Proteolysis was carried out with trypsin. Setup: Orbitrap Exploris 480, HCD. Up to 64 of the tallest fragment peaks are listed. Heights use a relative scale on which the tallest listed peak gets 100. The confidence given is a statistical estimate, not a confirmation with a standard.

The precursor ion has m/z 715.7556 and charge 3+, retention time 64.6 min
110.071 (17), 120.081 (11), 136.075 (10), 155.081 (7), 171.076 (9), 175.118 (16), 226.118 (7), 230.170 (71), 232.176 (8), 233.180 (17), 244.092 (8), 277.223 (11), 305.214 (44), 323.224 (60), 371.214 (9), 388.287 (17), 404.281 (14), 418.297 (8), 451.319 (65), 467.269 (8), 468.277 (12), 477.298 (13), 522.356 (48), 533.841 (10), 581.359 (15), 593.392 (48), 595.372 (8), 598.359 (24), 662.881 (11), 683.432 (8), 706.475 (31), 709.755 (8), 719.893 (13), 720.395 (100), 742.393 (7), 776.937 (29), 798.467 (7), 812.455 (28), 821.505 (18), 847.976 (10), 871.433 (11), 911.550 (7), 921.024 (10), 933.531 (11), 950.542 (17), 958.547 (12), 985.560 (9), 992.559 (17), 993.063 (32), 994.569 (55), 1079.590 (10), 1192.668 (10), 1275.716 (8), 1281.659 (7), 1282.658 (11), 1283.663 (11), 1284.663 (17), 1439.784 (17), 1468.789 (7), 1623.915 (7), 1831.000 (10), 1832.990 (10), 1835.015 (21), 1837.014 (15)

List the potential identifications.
{"(+304.21)-SK(+304.21)Q(+0.98)LEEDIAAK(+304.21)": 0.95}

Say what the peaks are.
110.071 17 unknown
120.081 11 unknown
136.075 10 unknown
155.081 7 unknown
171.076 9 unknown
175.118 16 unknown
226.118 7 unknown
230.170 71 unknown
232.176 8 unknown
233.180 17 unknown
244.092 8 unknown
277.223 11 unknown
305.214 44 tag ion
323.224 60 unknown
371.214 9 unknown
388.287 17 unknown
404.281 14 unknown
418.297 8 unknown
451.319 65 y1
467.269 8 unknown
468.277 12 unknown
477.298 13 b3++
522.356 48 y2
533.841 10 b4++
581.359 15 unknown
593.392 48 y3
595.372 8 unknown
598.359 24 b5++
662.881 11 b6++
683.432 8 unknown
706.475 31 y4
709.755 8 parent-H2O+++
719.893 13 unknown
720.395 100 b7++
742.393 7 unknown
776.937 29 b8++
798.467 7 unknown
812.455 28 b9++
821.505 18 y5
847.976 10 b10++
871.433 11 unknown
911.550 7 unknown
921.024 10 unknown
933.531 11 unknown
950.542 17 y6
958.547 12 unknown
985.560 9 unknown
992.559 17 unknown
993.063 32 unknown
994.569 55 unknown
1079.590 10 y7
1192.668 10 y8
1275.716 8 unknown
1281.659 7 unknown
1282.658 11 unknown
1283.663 11 unknown
1284.663 17 unknown
1439.784 17 b7
1468.789 7 unknown
1623.915 7 b9
1831.000 10 unknown
1832.990 10 unknown
1835.015 21 unknown
1837.014 15 unknown

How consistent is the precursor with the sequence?
The calculated m/z equals 715.7576; accordingly, the error equals -2.8 ppm.

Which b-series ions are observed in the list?
b3, b4, b5, b6, b7, b8, b9 and b10.